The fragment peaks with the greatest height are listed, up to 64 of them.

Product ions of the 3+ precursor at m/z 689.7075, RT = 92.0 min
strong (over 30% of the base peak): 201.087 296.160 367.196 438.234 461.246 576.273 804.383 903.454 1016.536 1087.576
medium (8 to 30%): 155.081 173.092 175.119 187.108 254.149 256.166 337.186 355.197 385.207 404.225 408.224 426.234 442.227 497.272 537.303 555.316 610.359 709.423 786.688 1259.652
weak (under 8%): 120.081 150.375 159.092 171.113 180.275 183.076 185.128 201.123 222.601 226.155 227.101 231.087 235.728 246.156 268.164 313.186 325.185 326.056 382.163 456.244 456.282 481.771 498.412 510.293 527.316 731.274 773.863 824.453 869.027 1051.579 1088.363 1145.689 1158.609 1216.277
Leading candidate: EALAAVPGVTAALVDLDGGTAR [99%]
Modified residues: none; Elemental formula: C89H151N25O31; Precursor error: -0.1 ppm; Matched intensity: 79%; Cleavages seen: 15 of 21; Taxon: Candidatus Thiodictyon; Order not shown by the fragments: E1-A2, L3-A4, P7-V9, D15-L16, G19-T20
Identified fragments: 175.119 = y1 | 246.156 = y2 | 404.225 = y4 | 461.246 = y5 | 576.273 = y6 | 804.383 = y8 | 903.454 = y9 | 1016.536 = y10 | 1087.576 = y11 | 1158.609 = y12 | 1259.652 = y13 | 201.087 = b2 | 385.207 = b4 | 456.244 = b5 | 555.316 = b6 | 1051.579 = b12 | 183.076 = b2-H2O | 296.160 = b3-H2O | 367.196 = b4-H2O | 438.234 = b5-H2O | 537.303 = b6-H2O | 173.092 = a2 | 527.316 = a6 | 155.081 = internal-PG | 171.113 = internal-AV | 185.128 = internal-AL | 201.123 = internal-VT | 254.149 = internal-VPG | 256.166 = internal-ALA | 268.164 = internal-AVP | 325.185 = internal-AVPG | 355.197 = internal-PGVT | 426.234 = internal-PGVTA | 497.272 = internal-PGVTAA

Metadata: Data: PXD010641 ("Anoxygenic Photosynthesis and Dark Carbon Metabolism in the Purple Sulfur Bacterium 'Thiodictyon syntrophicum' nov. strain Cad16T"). The biological material was derived from Candidatus Thiodictyon syntrophicum str. Cad16. Purple sulfur bacterium str. Cad16T cultures were incubated in dialysis bags in the Lake Cadagno chemocline for three months. Samples were taken during day (light) and night (dark) to compare the proteome by label-free quantitative proteomics. Recorded for this sample: strain: Cad16T; genome: GCA_002813775.1; material: cells from in situ dialysis bag culture; medium: autotrophic Pfennig's medium II; setting: Lake Cadagno chemocline, in situ. For digestion, trypsin was used. Instrument: Q Exactive; fragmentation: HCD.